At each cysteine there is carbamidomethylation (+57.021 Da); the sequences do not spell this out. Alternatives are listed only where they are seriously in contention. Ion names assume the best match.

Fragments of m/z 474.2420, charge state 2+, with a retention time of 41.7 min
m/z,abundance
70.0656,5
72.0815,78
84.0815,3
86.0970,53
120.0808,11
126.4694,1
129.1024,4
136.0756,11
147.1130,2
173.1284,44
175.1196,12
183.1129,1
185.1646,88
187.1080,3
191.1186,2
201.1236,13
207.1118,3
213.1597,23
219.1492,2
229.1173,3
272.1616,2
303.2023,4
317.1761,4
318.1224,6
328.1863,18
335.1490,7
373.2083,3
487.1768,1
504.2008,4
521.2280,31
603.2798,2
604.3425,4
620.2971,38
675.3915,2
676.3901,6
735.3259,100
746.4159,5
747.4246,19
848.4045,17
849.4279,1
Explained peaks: 175.1196 is y1 +R, 335.1490 is y2 +C, 521.2280 is y3 +W, 620.2971 is y4 +V, 735.3259 is y5 +D, 848.4045 is y6 +L, 213.1597 is b2 +VL, 328.1863 is b3 +D, 318.1224 is y2-17, 504.2008 is y3-17, 185.1646 is a2, 201.1236 is LD-28 internal, 229.1173 is LD internal, 72.0815 is Imm-V, 86.0970 is Imm-L/I
Proposed peptides:
1. VLDVWCR (very high)
Modifications: only the fixed ones
Theoretical neutral mass: 946.4695 Da
Precursor error: -0.0 ppm
Intensity explained: 77%
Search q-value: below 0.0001
From protein: D-serine dehydratase-like domain-containing protein (SMACR_05804, A0A8S8ZMR6)
Location: 490-496
Observed mass: 946.469 Da
Residues whose order the peaks leave open: none

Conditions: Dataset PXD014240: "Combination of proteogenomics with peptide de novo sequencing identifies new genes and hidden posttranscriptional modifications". The sample was prepared from Sordaria macrospora. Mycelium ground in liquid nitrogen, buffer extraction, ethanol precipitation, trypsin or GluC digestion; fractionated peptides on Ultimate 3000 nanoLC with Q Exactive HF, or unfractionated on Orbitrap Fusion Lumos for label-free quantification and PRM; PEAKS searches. Sample conditions: strain: R19027 (wild type); genotype: wild type; genome: PRJNA391581; material: mycelium; time: 7 days; medium: BMM liquid medium; method: trypsin digestion, pH 8. The digest was prepared with trypsin.